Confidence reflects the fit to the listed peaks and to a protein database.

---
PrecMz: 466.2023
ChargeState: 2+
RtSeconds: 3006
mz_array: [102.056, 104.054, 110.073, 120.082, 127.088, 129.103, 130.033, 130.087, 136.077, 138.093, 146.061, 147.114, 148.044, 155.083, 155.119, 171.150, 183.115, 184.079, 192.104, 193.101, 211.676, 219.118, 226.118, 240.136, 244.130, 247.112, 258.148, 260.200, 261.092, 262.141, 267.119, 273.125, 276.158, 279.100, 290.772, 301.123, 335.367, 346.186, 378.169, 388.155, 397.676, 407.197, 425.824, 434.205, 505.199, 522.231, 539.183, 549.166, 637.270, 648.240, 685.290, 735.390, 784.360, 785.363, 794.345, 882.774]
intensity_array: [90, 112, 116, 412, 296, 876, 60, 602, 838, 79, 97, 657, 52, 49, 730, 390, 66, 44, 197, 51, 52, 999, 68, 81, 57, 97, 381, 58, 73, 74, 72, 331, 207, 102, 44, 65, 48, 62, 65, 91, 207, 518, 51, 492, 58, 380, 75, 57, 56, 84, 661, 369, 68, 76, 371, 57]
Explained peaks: y(1) +K (147.114), y(2) +E (276.158), y(3) +M (407.197), y(4) +D (522.231), y(5) +Y (685.290), y(6) +V (784.360), b(2) +M(ox)V (247.112), y(1)-H2O (129.103), y(1)-NH3 (130.087), y(2)-H2O (258.148), y(4)-NH3 (505.199), b(2)-CH4SO (183.115), a(2) (219.118), precursor-CH4SO²⁺ (434.205), internal-ME (261.092), internal-YD (279.100), internal-VYD (378.169), internal-YDME (539.183), imm E (102.056), imm M (104.054), imm Y (136.077)
Candidate sequences:
* M(ox)VYDMEK (almost certain)
PTMs: oxidation on M1
Calculated monoisotopic mass: 930.3827 Da
Share of listed intensity explained: 60%
Organism: Homo sapiens
Observed mass: 930.390 Da
Residues whose order the peaks leave open: none

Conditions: Taxon: Homo sapiens. Digestion enzyme: trypsin. Peptide fragmentation: HCD.